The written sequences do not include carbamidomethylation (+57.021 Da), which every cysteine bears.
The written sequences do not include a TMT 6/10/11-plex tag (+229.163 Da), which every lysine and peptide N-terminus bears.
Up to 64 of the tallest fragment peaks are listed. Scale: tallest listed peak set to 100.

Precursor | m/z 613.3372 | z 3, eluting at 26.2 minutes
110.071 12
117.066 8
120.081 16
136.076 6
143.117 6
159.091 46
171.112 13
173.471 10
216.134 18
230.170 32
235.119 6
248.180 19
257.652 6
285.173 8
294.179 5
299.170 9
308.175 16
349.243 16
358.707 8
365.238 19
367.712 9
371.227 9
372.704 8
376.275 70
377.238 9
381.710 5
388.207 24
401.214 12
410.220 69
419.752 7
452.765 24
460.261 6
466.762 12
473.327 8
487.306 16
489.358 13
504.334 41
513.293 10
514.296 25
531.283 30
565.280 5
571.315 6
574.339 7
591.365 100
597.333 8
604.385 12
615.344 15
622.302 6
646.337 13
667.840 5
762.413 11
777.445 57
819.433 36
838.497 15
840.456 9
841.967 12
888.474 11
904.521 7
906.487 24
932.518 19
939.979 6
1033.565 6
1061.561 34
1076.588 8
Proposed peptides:
1. FHTFGLEWSQK, probability 99%
Calculated mass: 1836.9928 Da; Precursor mass error: -1.7 ppm; Protein's organism: Chaetomium thermophilum; Observed mass: 1836.990 Da; Residues whose order the peaks leave open: none
Marked peaks:
110.071  H immonium
120.081  F immonium
143.117  int. GL-CO
159.091  W immonium
171.112  int. GL
230.170  tag ion
257.652  b_2 2+
299.170  b_3-H2O 2+
308.175  b_3 2+
349.243  a_1
372.704  b_4-H2O 2+
376.275  y_1
377.238  b_1
381.710  b_4 2+
401.214  b_5-H2O 2+
410.220  b_5 2+
466.762  b_6 2+
487.306  y_2-NH3
504.334  y_2
514.296  b_2
531.283  b_7 2+
574.339  y_3-NH3
591.365  y_3
597.333  b_3-H2O
615.344  b_3
667.840  b_9 2+
762.413  b_4
777.445  y_4
819.433  b_5
888.474  y_5-H2O
904.521  a_6
906.487  y_5
932.518  b_6
1033.565  a_7
1061.561  b_7
1076.588  y_7

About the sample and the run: Species of origin: Thermochaetoides thermophila. Recorded for this sample: strain: CGMCC 3.17990; material: mycelium; medium: CCM medium; time: 3 days growth; temperature: 30, 50 and 55 °C mixed in one TMT set; fraction: 3. Enzyme used for proteolysis: trypsin. Spectra were recorded on Q Exactive Plus using HCD fragmentation.